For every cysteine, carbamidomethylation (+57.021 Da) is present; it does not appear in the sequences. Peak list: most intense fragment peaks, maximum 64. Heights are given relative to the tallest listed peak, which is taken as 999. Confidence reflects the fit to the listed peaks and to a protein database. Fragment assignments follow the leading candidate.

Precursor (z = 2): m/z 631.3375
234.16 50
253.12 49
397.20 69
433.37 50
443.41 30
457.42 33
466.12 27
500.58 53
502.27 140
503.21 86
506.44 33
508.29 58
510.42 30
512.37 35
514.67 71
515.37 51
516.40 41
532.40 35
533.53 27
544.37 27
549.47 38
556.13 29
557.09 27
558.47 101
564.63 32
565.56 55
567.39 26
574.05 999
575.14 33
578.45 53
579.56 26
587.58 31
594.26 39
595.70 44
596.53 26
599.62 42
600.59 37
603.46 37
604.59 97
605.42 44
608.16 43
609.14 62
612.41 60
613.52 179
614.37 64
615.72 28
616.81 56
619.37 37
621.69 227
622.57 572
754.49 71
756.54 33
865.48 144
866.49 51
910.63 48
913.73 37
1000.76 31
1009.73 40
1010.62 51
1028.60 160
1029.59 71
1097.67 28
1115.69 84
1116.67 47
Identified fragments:
574.05 y9^2
622.57 precursor-18^2
1028.60 b8
865.48 b7
558.47 b9^2
1115.69 b9
1029.59 b8 M+1
754.49 y6
397.20 y3
508.29 b4
866.49 b7 M+1
1010.62 b8-18
234.16 y2
253.12 b2
910.63 y7
1116.67 b9 M+1
510.42 y4
1097.67 b9-18
Sequences that fit:
1. DHVRPFLYSK, high, 99%
Chemical formula: C59H88N16O15
Calculated monoisotopic mass: 1260.6615 Da
Error: -0.8 ppm
Explained intensity: 53%
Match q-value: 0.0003
Taxon: Bacillus subtilis

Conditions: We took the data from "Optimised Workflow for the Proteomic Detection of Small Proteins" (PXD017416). Sample source (organism): Bacillus subtilis subsp. subtilis str. 168. Experimental condition: strain: 168 trp+; material: cells (intracellular proteins); extract: Lys-C digest; method: LTQ Orbitrap Elite, CID. Fragmentation mode: CID. MS2 resolution: low (0.5 m/z tolerance).